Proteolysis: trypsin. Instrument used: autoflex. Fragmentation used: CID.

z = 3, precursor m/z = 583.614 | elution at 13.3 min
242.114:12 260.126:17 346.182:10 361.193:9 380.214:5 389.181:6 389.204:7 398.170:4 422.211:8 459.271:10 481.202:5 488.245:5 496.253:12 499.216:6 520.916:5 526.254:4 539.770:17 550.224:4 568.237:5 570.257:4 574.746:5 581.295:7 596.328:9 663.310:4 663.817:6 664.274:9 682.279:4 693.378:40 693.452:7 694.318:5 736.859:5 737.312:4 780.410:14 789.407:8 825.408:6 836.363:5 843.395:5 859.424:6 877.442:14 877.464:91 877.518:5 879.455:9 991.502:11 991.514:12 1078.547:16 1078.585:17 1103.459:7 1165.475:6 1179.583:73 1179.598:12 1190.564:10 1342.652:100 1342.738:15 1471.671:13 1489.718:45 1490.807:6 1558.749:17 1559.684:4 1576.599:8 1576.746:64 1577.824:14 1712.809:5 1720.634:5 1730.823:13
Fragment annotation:
346.182 → y3 +NGR
459.271 → y4 +L
596.328 → y5 +H
693.378 → y6 +P
780.410 → y7 +S
877.464 → y8 +P
991.502 → y9 +N
496.253 → y9²⁺
1078.547 → y10 +S
539.770 → y10²⁺
1179.583 → y11 +T
1342.652 → y12 +Y
1489.718 → y13 +F
1576.746 → y14 +S
526.254 → y14³⁺
260.126 → b3 +TAS
570.257 → b5 +FY
581.295 → y11-H2O²⁺
663.310 → y12-NH3²⁺
736.859 → y13-NH3²⁺
1558.749 → y14-H2O
242.114 → b3-H2O
389.181 → b4-H2O
398.170 → int. SFY
422.211 → int. HLNG
499.216 → int. SFYT
663.817 → y12-NH3²⁺ M+1
Call: TASFYTSNPSPHLNGR
Reliability: confident, 99%
Other candidates: none in contention
Molecular formula: C76H113N23O25; Monoisotopic mass: 1747.8278 Da; Share of listed intensity explained: 68%; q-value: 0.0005